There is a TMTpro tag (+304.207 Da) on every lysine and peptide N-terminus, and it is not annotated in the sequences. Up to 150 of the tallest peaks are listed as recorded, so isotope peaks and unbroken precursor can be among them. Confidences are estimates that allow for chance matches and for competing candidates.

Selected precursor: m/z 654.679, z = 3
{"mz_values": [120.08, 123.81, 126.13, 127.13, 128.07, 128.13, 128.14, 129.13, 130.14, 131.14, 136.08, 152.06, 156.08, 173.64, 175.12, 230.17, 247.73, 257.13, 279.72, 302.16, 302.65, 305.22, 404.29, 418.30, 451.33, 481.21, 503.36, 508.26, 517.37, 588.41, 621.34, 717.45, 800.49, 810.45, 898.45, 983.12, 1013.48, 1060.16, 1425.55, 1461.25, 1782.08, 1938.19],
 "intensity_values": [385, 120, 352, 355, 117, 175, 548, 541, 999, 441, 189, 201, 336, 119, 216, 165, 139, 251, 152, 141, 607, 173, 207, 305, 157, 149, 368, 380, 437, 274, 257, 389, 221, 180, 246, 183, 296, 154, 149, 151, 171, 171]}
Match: IVAETMDNYLFGER - very strong
PTMs: only the fixed ones | Monoisotopic mass: 1960.9889 Da | Share of listed intensity explained: 62% | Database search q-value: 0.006
Peaks accounted for: reporter ion at 130.14, reporter ion at 128.14, reporter ion at 129.13, reporter ion at 131.14, b2 at 517.37, b4 at 717.45, imm F at 120.08, y4 at 508.26, reporter ion at 127.13, reporter ion at 126.13, b1 at 418.30, y8 at 1013.48, b3 at 588.41, y5 at 621.34, y7 at 898.45, b5-H2O at 800.49, y1 at 175.12, imm Y at 136.08, reporter ion at 128.13, intact tag at 305.22

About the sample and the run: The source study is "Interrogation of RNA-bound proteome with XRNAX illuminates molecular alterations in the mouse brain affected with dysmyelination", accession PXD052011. The sample was obtained from Mus musculus. The protease here was trypsin. Instrument used: Q Exactive HF-X. Fragmentation used: HCD.